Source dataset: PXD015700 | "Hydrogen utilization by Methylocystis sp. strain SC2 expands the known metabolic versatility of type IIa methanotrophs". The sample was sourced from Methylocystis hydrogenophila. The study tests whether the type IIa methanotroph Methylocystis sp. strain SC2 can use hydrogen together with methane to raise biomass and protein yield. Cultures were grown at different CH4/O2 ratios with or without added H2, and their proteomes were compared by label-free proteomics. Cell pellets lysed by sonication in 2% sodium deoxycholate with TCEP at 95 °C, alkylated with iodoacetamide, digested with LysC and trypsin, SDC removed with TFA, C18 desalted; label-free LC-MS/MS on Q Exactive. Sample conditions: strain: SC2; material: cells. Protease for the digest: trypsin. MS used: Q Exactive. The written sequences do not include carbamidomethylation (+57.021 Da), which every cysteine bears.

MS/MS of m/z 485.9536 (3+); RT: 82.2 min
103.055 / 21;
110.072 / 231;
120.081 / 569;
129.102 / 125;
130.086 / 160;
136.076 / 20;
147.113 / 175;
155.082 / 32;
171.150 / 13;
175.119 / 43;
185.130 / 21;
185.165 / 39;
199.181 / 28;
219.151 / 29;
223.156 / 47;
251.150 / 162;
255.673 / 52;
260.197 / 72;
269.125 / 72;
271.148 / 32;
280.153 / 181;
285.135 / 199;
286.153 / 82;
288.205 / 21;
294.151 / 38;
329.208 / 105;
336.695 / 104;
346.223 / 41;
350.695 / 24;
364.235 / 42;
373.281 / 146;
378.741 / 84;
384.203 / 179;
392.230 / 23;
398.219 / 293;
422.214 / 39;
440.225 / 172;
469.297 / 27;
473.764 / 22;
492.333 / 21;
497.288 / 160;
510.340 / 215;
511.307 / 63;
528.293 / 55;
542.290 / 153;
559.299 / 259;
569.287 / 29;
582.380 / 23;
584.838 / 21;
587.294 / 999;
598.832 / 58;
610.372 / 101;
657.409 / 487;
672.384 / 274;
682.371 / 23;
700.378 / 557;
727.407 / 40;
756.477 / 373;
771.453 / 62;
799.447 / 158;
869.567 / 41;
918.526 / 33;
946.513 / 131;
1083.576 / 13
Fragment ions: 147.113: y1 | 260.197: y2 | 373.281: y3 | 510.340: y4 | 255.673: y4^2 | 657.409: y5 | 329.208: y5^2 | 756.477: y6 | 378.741: y6^2 | 869.567: y7 | 286.153: b2 | 440.225: b4 | 587.294: b5 | 294.151: b5^2 | 700.378: b6 | 350.695: b6^2 | 799.447: b7 | 946.513: b8 | 473.764: b8^2 | 1083.576: b9 | 542.290: b9^2 | 598.832: b10^2 | 129.102: y1-H2O | 130.086: y1-NH3 | 492.333: y4-H2O | 269.125: b2-NH3 | 422.214: b4-H2O | 569.287: b5-H2O | 682.371: b6-H2O | 559.299: a5 | 672.384: a6 | 771.453: a7 | 918.526: a8 | 155.082: PG internal | 223.156: HL-CO internal | 251.150: HL internal | 285.135: FH internal | 364.235: HLL internal | 384.203: VFH internal | 398.219: FHL internal | 497.288: IVFH internal | 511.307: FHLL internal | 110.072: imm. H | 120.081: imm. F
Ranked matches: {"ERPGFIVFHLLK": "near certain, 99%"}
Mods: none | Theoretical neutral mass: 1454.8398 Da | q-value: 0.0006 | Neutral mass: 1454.839 Da | Order not shown by the fragments: E1-R2, P3-G4